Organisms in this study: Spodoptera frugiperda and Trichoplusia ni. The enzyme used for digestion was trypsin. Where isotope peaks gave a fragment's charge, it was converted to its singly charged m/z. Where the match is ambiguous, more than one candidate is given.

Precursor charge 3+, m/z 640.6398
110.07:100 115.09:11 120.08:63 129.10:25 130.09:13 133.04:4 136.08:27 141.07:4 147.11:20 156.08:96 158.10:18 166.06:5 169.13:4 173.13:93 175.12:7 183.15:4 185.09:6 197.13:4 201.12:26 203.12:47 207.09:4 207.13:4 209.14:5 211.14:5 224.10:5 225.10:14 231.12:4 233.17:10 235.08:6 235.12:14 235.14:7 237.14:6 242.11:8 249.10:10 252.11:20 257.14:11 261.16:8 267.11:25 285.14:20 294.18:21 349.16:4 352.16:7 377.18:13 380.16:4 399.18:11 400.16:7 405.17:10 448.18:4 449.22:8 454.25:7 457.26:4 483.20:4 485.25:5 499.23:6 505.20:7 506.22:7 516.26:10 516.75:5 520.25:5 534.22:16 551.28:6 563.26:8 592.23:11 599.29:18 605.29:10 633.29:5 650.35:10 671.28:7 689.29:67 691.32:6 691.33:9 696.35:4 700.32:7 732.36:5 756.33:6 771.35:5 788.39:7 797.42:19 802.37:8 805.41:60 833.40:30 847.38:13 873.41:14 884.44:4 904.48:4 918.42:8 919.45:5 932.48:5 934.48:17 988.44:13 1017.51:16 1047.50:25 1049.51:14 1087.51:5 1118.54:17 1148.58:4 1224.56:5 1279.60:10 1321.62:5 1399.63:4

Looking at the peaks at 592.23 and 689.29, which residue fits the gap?
Here the gap is 97.06, a match for proline (P) with its residue mass of 97.05.

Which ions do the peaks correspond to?
y1 +H (156.08) | y3 +YE (448.18) | y4 +G (505.20) | y5 +S (592.23) | y6 +P (689.29) | y7 +L (802.37) | y8 +A (873.41) | y9 +N[Deamidated] (988.44) | y10 +V (1087.51) | y11 +H (1224.56) | y12 +P (1321.62) | b2 +SL (201.12) | b4 +FH (485.25) | b5 +N (599.29) | b6 +P (696.35) | b7 +H (833.40) | b8 +V (932.48) | b9 +N[Deamidated] (1047.50) | b10 +A (1118.54) | y2-H2O (267.11) | y6-H2O (671.28) | a2 (173.13) | a4 (457.26) | a7 (805.41) | a8 (904.48) | LP-CO internal (183.15) | PS internal (185.09) | PH-CO internal (207.13) | HV-CO internal (209.14) | LP internal (211.14) | PSG-H2O internal (224.10) | LF-CO internal (233.17) | PH internal (235.12) | HV internal (237.14) | PSG internal (242.11) | HN internal (252.11) | FH-CO internal (257.14) | LF internal (261.16) | FH internal (285.14) | HNP internal (349.16) | HVN[Deamidated] internal (352.16) | FHN internal (399.18) | PHVN[Deamidated] internal (449.22) | PHVN[Deamidated]A internal (520.25) | PSGYE internal (534.22) | H immonium (110.07) | F immonium (120.08) | Y immonium (136.08)

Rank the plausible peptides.
SLFHNPHVN[Deamidated]ALPSGYEH (prob. 99%)

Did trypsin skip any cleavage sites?
No.

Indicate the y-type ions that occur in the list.
y1, y3, y4, y5, y6, y7, y8, y9, y10, y11 and y12.

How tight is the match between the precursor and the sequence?
We calculate m/z 640.6393, so the error is +0.7 ppm.

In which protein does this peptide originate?
Cytochrome c oxidase subunit (LOC118269158, A0A2H1V0U9, Spodoptera frugiperda), residues 91 to 107; number of other genes with the same peptide: 1.